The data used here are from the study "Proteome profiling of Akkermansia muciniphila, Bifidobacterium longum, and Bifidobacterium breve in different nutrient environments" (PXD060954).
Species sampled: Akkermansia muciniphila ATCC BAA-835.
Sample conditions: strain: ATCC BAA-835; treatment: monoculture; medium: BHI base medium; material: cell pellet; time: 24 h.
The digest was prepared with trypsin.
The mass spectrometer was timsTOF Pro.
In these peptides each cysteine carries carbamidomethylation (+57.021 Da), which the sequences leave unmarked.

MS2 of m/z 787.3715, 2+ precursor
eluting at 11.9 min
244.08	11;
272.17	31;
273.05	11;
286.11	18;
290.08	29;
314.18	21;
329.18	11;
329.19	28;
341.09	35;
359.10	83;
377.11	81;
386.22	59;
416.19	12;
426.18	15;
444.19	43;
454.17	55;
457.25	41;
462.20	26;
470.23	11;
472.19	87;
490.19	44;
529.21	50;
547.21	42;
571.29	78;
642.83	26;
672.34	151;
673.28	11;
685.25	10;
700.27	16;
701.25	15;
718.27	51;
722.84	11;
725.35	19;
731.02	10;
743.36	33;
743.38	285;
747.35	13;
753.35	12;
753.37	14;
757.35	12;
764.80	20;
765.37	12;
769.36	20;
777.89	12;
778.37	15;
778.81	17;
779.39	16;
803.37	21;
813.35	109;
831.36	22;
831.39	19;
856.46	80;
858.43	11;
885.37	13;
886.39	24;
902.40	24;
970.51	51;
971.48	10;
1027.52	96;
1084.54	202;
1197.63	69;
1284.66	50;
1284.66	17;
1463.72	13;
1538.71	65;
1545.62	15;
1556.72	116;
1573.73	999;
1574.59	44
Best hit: ECSIGGNIATNAGGPR (99%)
PTMs: only the fixed ones
Chemical formula: C62H104N22O24S
Calculated mass: 1572.7315 Da
Error: -1.9 ppm
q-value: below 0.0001
Species: Akkermansia muciniphila
Neutral mass: 1572.728 Da
Order taken from the database: P15-R16
Fragment assignments:
* 272.17 = y2
* 329.19 = y3
* 386.22 = y4
* 457.25 = y5
* 571.29 = y6
* 672.34 = y7
* 743.38 = y8
* 856.46 = y9
* 970.51 = y10
* 1027.52 = y11
* 1084.54 = y12
* 1197.63 = y13
* 1284.66 = y14
* 642.83 = y14(2+)
* 722.84 = y15(2+)
* 290.08 = b2
* 377.11 = b3
* 490.19 = b4
* 547.21 = b5
* 718.27 = b7
* 831.36 = b8
* 902.40 = b9
* 359.10 = b3-H2O
* 472.19 = b4-H2O
* 529.21 = b5-H2O
* 700.27 = b7-H2O
* 701.25 = b7-NH3
* 813.35 = b8-H2O
* 885.37 = b9-NH3
* 462.20 = a4
* 803.37 = a8
* 778.37 = precursor-H2O(2+)
* 1573.73 = precursor